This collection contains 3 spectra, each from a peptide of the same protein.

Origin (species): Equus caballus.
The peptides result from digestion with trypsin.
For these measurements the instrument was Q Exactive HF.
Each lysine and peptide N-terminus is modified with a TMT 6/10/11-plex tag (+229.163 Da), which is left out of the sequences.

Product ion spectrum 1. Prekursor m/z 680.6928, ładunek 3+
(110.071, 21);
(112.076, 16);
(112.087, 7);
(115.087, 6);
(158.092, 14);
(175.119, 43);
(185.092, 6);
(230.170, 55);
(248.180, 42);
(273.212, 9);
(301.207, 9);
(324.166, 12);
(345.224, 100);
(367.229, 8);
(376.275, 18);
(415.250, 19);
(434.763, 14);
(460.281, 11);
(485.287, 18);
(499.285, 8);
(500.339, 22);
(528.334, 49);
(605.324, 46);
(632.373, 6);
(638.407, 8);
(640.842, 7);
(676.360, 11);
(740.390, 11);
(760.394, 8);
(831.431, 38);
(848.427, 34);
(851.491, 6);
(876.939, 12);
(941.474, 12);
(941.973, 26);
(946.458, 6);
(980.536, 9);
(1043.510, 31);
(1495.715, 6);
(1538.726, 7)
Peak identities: {"R-NH3 immonium": 112.09, "y1-NH3": 158.09, "y1": 175.12, "internal PS": 185.09, "intact tag": 230.17, "a1": 273.21, "b1": 301.21, "y3": 345.22, "b3": 415.25, "b7++": 434.76, "b8++": 499.29, "a4": 500.34, "b4": 528.33, "b10++": 605.32, "b11++": 640.84, "b12++": 676.36, "b13++": 740.39, "y7": 760.39, "y8": 831.43, "b15++": 848.43, "b7-NH3": 851.49, "b16++": 876.94, "y9": 946.46, "b8-NH3": 980.54, "y10": 1043.51, "y14-NH3": 1495.72}
Call: AGGIPSREPDAAQTDGLR, confident

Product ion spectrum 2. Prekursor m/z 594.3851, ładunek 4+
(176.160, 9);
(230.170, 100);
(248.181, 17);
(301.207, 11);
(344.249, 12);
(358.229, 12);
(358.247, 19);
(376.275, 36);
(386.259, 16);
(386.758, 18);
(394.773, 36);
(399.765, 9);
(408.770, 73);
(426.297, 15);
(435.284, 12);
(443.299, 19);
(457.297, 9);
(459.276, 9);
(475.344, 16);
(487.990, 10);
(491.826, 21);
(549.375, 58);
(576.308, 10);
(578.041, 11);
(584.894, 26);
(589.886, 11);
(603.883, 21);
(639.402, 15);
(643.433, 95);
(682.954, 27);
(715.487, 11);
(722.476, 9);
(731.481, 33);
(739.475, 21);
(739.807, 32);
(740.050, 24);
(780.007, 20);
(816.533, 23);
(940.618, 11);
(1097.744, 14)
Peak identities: {"intact tag": 230.17, "b1": 358.23, "b2++": 358.25, "y1": 376.28, "b3-H2O++": 399.77, "b3++": 408.77, "b4++": 457.30, "y2": 475.34, "y10+++": 487.99, "y6++": 549.38, "b10+++": 578.04, "y7++": 584.89, "prec-H2O++++": 589.89, "b7++": 603.88, "b8++": 639.40, "y4": 643.43, "y9++": 682.95, "b2": 715.49, "internal PVAPK": 722.48, "y10++": 731.48, "y11++": 780.01, "b3": 816.53, "y6": 1097.74}
Call: QKTPPPVAPKPAVK, confident

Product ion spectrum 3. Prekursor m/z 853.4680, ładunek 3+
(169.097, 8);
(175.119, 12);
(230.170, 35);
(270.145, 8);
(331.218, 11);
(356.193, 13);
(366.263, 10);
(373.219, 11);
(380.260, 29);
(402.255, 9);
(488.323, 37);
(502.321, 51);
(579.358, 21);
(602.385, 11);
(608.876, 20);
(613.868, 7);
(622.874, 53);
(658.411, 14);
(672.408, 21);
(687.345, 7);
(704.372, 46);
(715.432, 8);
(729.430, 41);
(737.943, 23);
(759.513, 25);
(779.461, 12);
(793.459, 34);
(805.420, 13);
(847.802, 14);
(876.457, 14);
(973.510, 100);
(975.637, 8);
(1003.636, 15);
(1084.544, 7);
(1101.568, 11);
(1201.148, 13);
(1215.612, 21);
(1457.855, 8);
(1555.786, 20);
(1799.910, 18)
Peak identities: {"internal PA": 169.10, "y1": 175.12, "intact tag": 230.17, "internal PAT": 270.15, "b1": 331.22, "y3-NH3": 356.19, "y3": 373.22, "b3++": 380.26, "b2": 402.26, "b5++": 502.32, "b7++": 579.36, "internal KPF": 602.39, "b8-H2O++": 613.87, "b8++": 622.87, "b9++": 672.41, "y6-NH3": 687.35, "y6": 704.37, "b10++": 729.43, "b3": 759.51, "b11++": 793.46, "y7": 805.42, "prec-NH3+++": 847.80, "y8": 876.46, "y9": 973.51, "a5": 975.64, "b5": 1003.64, "y10-NH3": 1084.54, "y10": 1101.57, "y11": 1215.61, "b10": 1457.86, "y15": 1555.79, "y17": 1799.91}
Call: TAKPFPGSVNQPATPFSPTR, confident

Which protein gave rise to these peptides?
Synaptopodin-2 (SYNPO2, F6QCJ5).

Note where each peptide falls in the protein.
AGGIPSREPDAAQTDGLR (514-531), TAKPFPGSVNQPATPFSPTR (588-607), QKTPPPVAPKPAVK (753-766).

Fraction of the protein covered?
4%, that is 52 of 1264 residues.